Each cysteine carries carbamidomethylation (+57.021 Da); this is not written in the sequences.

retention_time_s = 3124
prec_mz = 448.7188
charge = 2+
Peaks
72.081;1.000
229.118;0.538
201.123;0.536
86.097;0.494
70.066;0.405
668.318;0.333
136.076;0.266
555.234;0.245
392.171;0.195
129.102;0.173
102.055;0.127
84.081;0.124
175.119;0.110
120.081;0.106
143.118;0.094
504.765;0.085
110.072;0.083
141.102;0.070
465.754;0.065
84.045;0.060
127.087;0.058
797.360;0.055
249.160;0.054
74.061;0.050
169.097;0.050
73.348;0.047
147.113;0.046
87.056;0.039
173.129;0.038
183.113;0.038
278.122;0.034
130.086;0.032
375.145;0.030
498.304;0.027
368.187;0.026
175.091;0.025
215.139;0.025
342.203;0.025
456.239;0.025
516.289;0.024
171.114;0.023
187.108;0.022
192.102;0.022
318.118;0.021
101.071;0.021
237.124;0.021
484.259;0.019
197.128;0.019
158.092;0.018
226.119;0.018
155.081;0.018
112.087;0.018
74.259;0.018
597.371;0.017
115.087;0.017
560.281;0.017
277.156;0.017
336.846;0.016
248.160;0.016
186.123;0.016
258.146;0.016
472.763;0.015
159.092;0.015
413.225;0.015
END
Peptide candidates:
* VELYGCR | firm
Calculated monoisotopic mass: 895.4222 Da
Matched intensity: 66%
Fragment annotation:
- imm. V, 72.081
- imm. E-H2O, 84.045
- imm. L/I, 86.097
- imm. E, 102.055
- imm. R-NH3, 112.087
- imm. Y, 136.076
- y1-NH3, 158.092
- y1, 175.119
- a2, 201.123
- b2, 229.118
- internal-LY-CO, 249.160
- internal-LY, 277.156
- y4²⁺, 278.122
- b3, 342.203
- y3-NH3, 375.145
- y3, 392.171
- y4, 555.234
- y5, 668.318
- y6, 797.360

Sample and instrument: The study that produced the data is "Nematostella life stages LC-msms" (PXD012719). Sample organism: Nematostella vectensis. Cleavage enzyme: trypsin. Acquisition: HCD on Q Exactive.